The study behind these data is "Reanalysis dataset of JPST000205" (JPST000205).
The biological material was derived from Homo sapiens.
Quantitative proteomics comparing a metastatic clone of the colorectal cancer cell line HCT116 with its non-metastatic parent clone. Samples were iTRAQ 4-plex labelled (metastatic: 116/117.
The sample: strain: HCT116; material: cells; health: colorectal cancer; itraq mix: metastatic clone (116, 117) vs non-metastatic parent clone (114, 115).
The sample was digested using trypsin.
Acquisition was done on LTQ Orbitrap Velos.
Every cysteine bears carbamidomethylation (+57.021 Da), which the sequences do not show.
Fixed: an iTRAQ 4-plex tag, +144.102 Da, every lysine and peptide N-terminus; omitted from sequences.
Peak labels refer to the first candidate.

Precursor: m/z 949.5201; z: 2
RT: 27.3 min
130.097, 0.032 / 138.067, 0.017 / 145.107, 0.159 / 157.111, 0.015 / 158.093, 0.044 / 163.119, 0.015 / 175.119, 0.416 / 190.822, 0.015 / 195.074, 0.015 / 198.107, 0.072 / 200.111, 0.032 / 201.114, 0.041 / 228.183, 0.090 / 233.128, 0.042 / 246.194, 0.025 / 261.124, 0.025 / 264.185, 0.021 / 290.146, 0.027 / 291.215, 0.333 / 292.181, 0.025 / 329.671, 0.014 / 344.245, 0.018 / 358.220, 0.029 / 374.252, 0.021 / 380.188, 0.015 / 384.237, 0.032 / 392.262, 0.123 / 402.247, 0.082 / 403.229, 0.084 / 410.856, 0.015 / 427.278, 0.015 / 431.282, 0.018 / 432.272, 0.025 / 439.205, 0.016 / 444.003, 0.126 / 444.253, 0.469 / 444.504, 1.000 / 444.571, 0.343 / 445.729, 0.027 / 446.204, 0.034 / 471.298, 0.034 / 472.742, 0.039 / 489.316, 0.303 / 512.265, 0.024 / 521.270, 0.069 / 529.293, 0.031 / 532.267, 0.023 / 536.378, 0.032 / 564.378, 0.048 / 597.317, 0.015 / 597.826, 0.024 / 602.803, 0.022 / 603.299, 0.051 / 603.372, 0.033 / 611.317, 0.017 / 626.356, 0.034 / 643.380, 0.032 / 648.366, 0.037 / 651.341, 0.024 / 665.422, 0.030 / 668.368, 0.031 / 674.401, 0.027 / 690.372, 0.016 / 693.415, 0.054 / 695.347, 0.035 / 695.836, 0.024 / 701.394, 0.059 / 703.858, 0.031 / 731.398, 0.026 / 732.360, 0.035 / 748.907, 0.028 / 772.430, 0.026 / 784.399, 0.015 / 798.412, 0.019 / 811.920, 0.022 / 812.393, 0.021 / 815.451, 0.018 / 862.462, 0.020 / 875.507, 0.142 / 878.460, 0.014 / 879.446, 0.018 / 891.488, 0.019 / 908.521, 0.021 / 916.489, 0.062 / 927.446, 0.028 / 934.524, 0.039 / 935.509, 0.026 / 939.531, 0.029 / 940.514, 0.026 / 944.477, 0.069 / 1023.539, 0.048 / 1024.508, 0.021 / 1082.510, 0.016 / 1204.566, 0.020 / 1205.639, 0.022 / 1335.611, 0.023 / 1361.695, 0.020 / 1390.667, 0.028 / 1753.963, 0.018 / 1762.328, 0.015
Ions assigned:
* 175.119 = y1 +R
* 290.146 = y2 +D
* 403.229 = y3 +L
* 532.267 = y4 +E
* 603.299 = y5 +A
* 875.507 = y6 +K
* 1205.639 = y9 +TND
* 292.181 = b1 +F
* 564.378 = b2 +K
* 693.415 = b3 +E
* 908.521 = b5 +TN
* 1023.539 = b6 +D
* 512.265 = b6²⁺
* 648.366 = b7²⁺ +K
* 862.462 = b11²⁺
* 157.111 = y1-H2O
* 158.093 = y1-NH3
* 891.488 = b5-NH3
* 264.185 = a1
* 536.378 = a2
* 665.422 = a3
* 940.514 = prec-H2O²⁺
* 145.107 = intact tag
Best candidate: FKETNDKAELDR (very high)
PTMs: only the fixed ones
Elemental formula: C74[13C]9H136N21[15N]3O26
Calculated mass: 1897.0271 Da
Taxon: Homo sapiens
Measured neutral mass: 1897.026 Da